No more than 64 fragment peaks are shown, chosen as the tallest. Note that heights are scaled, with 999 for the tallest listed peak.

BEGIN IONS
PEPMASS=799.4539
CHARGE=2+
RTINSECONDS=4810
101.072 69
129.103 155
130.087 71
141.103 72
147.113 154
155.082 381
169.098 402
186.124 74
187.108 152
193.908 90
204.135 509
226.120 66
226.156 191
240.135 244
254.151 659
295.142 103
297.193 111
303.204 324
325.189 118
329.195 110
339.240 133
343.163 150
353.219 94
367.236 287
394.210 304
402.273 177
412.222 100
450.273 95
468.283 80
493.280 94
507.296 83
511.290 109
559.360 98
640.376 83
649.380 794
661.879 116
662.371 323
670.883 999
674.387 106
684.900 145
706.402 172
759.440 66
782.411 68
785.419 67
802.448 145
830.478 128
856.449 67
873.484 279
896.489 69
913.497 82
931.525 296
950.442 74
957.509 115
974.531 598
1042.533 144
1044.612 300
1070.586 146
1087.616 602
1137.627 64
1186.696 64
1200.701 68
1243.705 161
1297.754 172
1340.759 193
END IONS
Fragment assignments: y1 +K 147.11, y2 +G 204.14, y3 +V 303.20, y4 +V 402.27, y5 +R(cit) 559.36, y6 +D 674.39, y7 +Q 802.45, y8 +A 873.48, y9 +T 974.53, y10 +L 1087.62, y11 +V 1186.70, y12 +G 1243.71, y13 +P 1340.76, y13²⁺ 670.88, y14²⁺ +A 706.40, b2 +VS 187.11, b5 +APG 412.22, b6 +V 511.29, y1-H2O 129.10, y1-NH3 130.09, y2-H2O 186.12, y7-NH3 785.42, y8-NH3 856.45, y9-NH3 957.51, y10-NH3 1070.59, y13-H2O²⁺ 661.88, y13-NH3²⁺ 662.37, b2-H2O 169.10, b3-H2O 240.14, b5-H2O 394.21, b6-H2O 493.28, int. PG 155.08, int. APG 226.12, int. PGV 254.15, int. APGV 325.19, int. PGVL 367.24, int. PGVLT 468.28, immonium Q 101.07
Best hit: VSAPGVLTAQDR(cit)VVGK (probable, 95%); VSAPGVLTAQ(deam)DRVVGK (unlikely, 5%)
The fragments leave the site open.
Modified residues: citrullination on R12
Monoisotopic mass: 1596.8835 Da
Explained intensity: 70%
Bond coverage: 14 of 15
From protein: 182 kDa tankyrase-1-binding protein (TNKS1BP1, Q9C0C2)
Species: Homo sapiens
Measured neutral mass: 1596.893 Da
Order taken from the database: V1-S2

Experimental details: The sample is from Homo sapiens. The sample: material: saliva; clinical group: healthy; fraction: 2. The proteins had been digested by trypsin. Acquired with HCD fragmentation.